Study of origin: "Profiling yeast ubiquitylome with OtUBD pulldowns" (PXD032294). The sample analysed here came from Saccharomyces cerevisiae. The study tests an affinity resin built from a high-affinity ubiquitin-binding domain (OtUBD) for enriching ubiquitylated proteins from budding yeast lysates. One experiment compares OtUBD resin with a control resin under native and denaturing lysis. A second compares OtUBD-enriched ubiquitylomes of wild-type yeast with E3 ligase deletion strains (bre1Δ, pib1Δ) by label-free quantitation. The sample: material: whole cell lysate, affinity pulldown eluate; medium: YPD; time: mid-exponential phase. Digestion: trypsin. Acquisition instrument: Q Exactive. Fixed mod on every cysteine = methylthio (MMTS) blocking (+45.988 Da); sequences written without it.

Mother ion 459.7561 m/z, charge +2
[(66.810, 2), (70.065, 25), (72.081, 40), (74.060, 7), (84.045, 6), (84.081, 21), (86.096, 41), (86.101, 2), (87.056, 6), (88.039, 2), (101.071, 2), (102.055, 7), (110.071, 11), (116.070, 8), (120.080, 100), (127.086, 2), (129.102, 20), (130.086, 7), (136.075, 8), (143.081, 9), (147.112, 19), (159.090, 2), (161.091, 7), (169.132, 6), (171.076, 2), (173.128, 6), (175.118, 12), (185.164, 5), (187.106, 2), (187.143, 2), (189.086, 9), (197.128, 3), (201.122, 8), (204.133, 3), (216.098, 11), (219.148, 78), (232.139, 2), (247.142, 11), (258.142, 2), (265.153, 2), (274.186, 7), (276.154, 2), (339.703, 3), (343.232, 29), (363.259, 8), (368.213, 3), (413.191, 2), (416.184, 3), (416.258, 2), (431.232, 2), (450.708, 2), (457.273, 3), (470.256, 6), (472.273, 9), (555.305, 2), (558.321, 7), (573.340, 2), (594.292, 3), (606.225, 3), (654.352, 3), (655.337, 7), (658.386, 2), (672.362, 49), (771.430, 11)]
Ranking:
1. FVNTNPVK (prob. 0.99)
Mods: none | Bonds covered: 6 of 7 | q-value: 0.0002 | Neutral mass: 917.498 Da | Order taken from the database: P6-V7
Fragment annotation: P immonium 70.065 | V immonium 72.081 | T immonium 74.060 | K-NH3 immonium 84.081 | N immonium 87.056 | F immonium 120.080 | y1-H2O 129.102 | y1-NH3 130.086 | y1 147.112 | internal PV-CO 169.132 | internal PV 197.128 | internal NT 216.098 | a2 219.148 | b2 247.142 | y3 343.232 | y4 457.273 | y5 558.321 | y6-H2O 654.352 | y6-NH3 655.337 | y6 672.362 | y7 771.430